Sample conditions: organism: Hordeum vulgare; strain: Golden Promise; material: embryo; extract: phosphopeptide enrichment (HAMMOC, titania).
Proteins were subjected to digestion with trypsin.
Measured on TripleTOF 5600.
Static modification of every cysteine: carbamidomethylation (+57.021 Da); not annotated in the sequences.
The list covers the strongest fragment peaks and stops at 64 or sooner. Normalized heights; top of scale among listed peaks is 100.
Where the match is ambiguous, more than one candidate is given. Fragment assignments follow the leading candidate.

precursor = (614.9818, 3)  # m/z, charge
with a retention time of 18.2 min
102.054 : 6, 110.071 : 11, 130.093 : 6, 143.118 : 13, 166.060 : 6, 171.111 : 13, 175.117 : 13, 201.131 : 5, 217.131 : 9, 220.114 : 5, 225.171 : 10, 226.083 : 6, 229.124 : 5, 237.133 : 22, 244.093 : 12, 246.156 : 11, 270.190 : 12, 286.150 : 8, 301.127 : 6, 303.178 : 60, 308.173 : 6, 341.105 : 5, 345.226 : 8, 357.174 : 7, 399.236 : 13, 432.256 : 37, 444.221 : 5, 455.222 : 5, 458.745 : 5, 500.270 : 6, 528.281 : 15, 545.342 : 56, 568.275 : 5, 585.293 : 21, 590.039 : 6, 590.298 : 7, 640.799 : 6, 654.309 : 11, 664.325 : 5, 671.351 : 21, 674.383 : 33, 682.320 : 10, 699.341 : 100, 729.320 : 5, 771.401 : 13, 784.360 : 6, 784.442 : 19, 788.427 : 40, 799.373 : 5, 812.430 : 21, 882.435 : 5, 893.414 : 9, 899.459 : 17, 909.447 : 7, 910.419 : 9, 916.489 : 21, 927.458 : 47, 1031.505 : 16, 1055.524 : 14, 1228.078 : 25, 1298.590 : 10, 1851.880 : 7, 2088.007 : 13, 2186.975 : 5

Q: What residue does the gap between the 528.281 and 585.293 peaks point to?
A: Spacing 57.012 -> glycine (G), residue mass 57.021.

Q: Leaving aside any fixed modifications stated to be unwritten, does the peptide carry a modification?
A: Negative.

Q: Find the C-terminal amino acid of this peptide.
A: Arginine (R).

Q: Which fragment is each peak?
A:
102.054: imm E
143.118: internal VA-CO
171.111: internal VA
175.117: y1
244.093: internal DQ
246.156: y2
270.190: b2
345.226: y3
399.236: b3
432.256: y4
455.222: b8-H2O(2+)
458.745: y8(2+)
528.281: b4
545.342: y5
568.275: b5-NH3
585.293: b5
640.799: b11-H2O(2+)
671.351: a6
674.383: y6
682.320: b6-NH3
699.341: b6
771.401: y7-NH3
788.427: y7
812.430: b7
899.459: y8-NH3
909.447: b8-H2O
910.419: b8-NH3
916.489: y8
927.458: b8
1031.505: y9
1055.524: b9
1298.590: b11

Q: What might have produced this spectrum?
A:
- RLEEGNLDQNELSVAR - 0.99